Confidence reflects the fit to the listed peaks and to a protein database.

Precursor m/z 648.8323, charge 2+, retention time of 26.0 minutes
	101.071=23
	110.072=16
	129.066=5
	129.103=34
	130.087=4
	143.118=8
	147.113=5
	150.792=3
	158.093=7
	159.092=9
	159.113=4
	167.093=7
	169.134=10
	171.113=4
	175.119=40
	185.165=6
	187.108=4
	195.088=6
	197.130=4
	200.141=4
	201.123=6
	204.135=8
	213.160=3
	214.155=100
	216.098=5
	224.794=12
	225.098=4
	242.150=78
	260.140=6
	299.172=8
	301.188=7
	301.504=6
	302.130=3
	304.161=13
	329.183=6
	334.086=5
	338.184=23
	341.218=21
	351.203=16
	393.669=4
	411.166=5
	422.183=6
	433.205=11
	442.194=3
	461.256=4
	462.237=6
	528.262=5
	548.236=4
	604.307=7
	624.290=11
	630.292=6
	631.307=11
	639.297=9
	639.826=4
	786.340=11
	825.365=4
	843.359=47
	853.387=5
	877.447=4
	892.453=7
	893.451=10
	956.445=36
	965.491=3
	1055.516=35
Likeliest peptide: (+57.02)-ALVIGHTDEER
Confidence: high, 85%
Competing matches: another sequence or form [very low, 15%]
Formula: C54H89N17O20; Precursor error: +2.4 ppm; Share of listed intensity explained: 63%; Bond coverage: 9 of 10; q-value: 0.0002; Protein match: AAA ATPase forming ring-shaped complexes (arc, A0ABY6I318); Precursor neutral mass: 1295.650 Da; Order not fixed by the main ion series: H6-T7
Annotated peaks: 101.071 [a1]; 110.072 [imm(H)]; 129.066 [b1]; 143.118 [int. IG-CO]; 158.093 [y1-NH3]; 167.093 [int. GH-CO]; 171.113 [int. IG]; 175.119 [y1]; 185.165 [int. LV-CO]; 195.088 [int. GH]; 213.160 [int. LV]; 214.155 [a2]; 242.150 [b2]; 304.161 [y2]; 341.218 [b3]; 393.669 [y6²⁺]; 422.183 [y7²⁺]; 433.205 [y3]; 528.262 [y9²⁺]; 548.236 [y4]; 639.826 [prec-H2O²⁺]; 786.340 [y6]; 843.359 [y7]; 956.445 [y8]; 1055.516 [y9]

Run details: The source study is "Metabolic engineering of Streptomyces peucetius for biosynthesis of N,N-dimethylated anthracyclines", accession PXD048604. Material from Streptomyces peucetius subsp. caesius was analysed. Proteins were subjected to digestion with trypsin. Tandem mass spectra were obtained on Q Exactive HF by means of HCD fragmentation.